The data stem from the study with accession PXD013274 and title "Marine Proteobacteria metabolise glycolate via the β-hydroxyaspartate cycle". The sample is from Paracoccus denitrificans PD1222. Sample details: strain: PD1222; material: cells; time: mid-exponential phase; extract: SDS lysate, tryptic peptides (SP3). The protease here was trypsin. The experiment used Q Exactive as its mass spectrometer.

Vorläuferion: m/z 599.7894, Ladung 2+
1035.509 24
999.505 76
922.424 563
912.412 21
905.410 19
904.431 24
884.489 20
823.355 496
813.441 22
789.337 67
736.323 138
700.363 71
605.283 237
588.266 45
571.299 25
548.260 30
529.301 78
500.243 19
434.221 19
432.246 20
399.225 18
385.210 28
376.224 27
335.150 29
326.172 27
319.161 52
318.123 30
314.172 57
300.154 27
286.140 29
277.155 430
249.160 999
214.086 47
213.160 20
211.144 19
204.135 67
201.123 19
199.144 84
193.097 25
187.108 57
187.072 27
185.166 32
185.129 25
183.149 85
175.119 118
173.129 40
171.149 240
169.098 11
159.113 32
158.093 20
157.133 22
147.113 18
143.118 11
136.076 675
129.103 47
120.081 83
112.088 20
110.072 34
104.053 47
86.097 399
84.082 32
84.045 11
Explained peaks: 86.097 is imm(L/I), 104.053 is imm(M), 112.088 is imm(R-NH3), 136.076 is imm(Y), 158.093 is y(1)-NH3, 159.113 is int(VS-CO), 169.098 is int(VS-H2O), 175.119 is y(1), 185.166 is int(IV-CO), 187.108 is int(VS), 213.160 is int(IV), 249.160 is a(2), 277.155 is b(2), 318.123 is y(2)-NH3, 335.150 is y(2), 376.224 is b(3), 434.221 is y(3), 548.260 is y(4), 605.283 is y(5), 736.323 is y(6), 823.355 is y(7), 922.424 is y(8), 1035.509 is y(9)
Best candidate: YIVSMGNVC(+57.02)R
Confidence: 0.99
Other contenders: nothing close
Calculated monoisotopic mass: 1197.5634 Da
Mass error: +0.7 ppm
Backbone bonds with an ion: 9 of 9
Protein's organism: Paracoccus denitrificans
Order taken from the database: none